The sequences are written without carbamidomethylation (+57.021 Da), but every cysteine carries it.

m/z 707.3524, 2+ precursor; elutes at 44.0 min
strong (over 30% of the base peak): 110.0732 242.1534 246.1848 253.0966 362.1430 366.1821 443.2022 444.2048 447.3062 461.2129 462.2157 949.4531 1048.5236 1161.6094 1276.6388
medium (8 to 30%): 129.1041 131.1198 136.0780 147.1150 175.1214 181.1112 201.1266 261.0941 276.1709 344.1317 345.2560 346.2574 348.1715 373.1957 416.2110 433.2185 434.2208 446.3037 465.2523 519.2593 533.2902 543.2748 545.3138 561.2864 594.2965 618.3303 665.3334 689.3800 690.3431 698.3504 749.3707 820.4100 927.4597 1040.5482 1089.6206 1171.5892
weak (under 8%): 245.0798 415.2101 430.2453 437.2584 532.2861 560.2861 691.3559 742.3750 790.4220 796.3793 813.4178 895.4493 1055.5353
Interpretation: HDIVEAMVGGETR
Match probability: 99%
Modifications: none; Elemental formula: C58H96N18O21S; Precursor mass error: +13.0 ppm; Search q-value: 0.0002; From protein: Glycine--tRNA ligase beta subunit (glyS, A0A1D2LCX4); Organism: Brochothrix thermosphacta; Order not fixed by the main ion series: G9-E11
Labelled peaks: 253.10 = b2; 110.07 = imm H; 1048.52 = y10; 366.18 = b3; 1161.61 = y11; 949.45 = y9; 1276.64 = y12; 820.41 = y8; 348.17 = b3-H2O; 465.25 = b4; 276.17 = y2; 519.26 = y5; 749.37 = y7; 175.12 = y1; 698.35 = parent-H2O^2; 594.30 = b5; 618.33 = y6; 665.33 = b6; 796.38 = b7; 437.26 = a4; 895.45 = b8

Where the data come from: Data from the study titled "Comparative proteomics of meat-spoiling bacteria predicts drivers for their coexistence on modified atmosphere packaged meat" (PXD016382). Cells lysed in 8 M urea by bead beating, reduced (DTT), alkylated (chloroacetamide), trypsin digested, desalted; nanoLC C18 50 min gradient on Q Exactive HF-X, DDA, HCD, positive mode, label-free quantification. Recorded for this sample: material: bacterial cells; medium: meat simulation medium; time: exponential growth phase. The enzyme used for digestion was trypsin. The instrument was Q Exactive HF-X, and the fragmentation method was HCD.